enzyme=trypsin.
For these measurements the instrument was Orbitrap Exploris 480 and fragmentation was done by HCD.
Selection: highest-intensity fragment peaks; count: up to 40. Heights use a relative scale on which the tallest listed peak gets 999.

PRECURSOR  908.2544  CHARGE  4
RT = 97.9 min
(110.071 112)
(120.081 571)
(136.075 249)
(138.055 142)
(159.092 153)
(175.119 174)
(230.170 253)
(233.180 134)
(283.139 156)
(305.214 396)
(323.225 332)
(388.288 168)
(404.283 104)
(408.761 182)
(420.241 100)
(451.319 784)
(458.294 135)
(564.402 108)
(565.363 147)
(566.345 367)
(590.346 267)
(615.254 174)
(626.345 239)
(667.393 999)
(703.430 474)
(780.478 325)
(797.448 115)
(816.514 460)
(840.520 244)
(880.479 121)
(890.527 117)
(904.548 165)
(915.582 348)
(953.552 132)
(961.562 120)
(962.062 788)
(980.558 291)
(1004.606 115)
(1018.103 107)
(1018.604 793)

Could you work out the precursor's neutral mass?
From (m/z − 1.00728) × 4 we get 3628.988 Da.

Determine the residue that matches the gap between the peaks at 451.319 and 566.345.
Peak-to-peak difference 115.026; matches aspartate (D), residue mass 115.027.

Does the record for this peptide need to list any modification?
Yes, record a TMTpro tag on the N-terminus, a TMTpro tag on K10, oxidation on M17 and a TMTpro tag on K25.

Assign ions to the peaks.
451.319 is y1; 566.345 is y2; 667.393 is y3; 780.478 is y4; 980.558 is y6; 420.241 is b1; 590.346 is b3; 703.430 is b4; 816.514 is b5; 915.582 is b6; 840.520 is b10(2+); 904.548 is b11(2+); 962.062 is b12(2+); 1018.604 is b13(2+); 953.552 is b12-NH3(2+); 283.139 is internal PNA; 615.254 is internal PNAM[+15.9949]NA; 120.081 is imm(F); 305.214 is whole tag

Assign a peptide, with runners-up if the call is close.
[+304.2071]-DAVLLVFANK[+304.2071]QDLPNAM[+15.9949]NAAEITDK[+304.2071]
Match confidence: firm